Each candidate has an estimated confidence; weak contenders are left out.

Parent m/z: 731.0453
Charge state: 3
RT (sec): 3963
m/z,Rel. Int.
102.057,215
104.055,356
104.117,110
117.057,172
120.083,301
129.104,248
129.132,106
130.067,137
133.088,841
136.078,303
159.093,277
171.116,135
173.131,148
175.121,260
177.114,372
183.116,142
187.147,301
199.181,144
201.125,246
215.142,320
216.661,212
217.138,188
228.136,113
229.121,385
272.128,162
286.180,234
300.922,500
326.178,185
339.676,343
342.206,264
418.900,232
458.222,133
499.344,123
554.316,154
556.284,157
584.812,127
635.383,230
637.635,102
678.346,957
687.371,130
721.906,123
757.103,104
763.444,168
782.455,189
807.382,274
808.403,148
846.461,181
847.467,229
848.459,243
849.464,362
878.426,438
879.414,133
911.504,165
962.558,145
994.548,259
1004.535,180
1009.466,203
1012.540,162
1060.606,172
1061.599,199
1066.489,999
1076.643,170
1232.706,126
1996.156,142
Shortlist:
1. LPEVPVFETIGMAEPWGYR, 0.99
Modifications: none; Monoisotopic mass: 2190.0820 Da; Precursor error: +14.6 ppm; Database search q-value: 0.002; Neutral mass: 2190.114 Da; Stretches of unproven order: L1-V6, P15-Y18
Assignments: 175.121 y1 | 678.346 y5 | 339.676 y5++ | 807.382 y6 | 878.426 y7 | 1009.466 y8 | 1066.489 y9 | 635.383 b6 | 782.455 b7 | 911.504 b8 | 1012.540 b9 | 994.548 b9-H2O | 102.057 E immonium | 104.055 M immonium | 120.083 F immonium | 136.078 Y immonium | 159.093 W immonium

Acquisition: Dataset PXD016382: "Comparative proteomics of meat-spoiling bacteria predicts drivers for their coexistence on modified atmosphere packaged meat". Conditions of this sample: material: bacterial cells; medium: meat simulation medium; time: exponential growth phase. The proteins were cleaved with trypsin. Tandem mass spectra were obtained on Q Exactive HF-X by means of HCD fragmentation.